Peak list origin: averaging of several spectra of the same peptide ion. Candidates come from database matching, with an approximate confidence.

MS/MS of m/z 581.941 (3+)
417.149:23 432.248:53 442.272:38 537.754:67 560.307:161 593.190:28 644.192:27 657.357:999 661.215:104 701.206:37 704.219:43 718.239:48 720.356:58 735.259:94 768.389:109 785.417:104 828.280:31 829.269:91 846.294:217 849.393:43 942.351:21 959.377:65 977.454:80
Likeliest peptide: AANC(cam)DEGQIQPGASAVR
Match confidence: 99%
Other contenders: -
Formula: C69H114N24O27S
Calculated mass: 1742.8006 Da
Intensity explained: 82%
Backbone bonds with an ion: 8 of 16
Residues whose order the peaks leave open: A1-C4, D5-E6, G12-A13, S14-R17
Ion assignments:
432.248	y(4)
560.307	y(6) +GA
657.357	y(7) +P
785.417	y(8) +Q
417.149	b(4)
661.215	b(6) +DE
718.239	b(7) +G
846.294	b(8) +Q
959.377	b(9) +I
768.389	y(8)-NH3
644.192	b(6)-NH3
701.206	b(7)-NH3
828.280	b(8)-H2O
829.269	b(8)-NH3
942.351	b(9)-NH3

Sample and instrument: Taxonomy: Zea mays. Fragmentation was done with CID.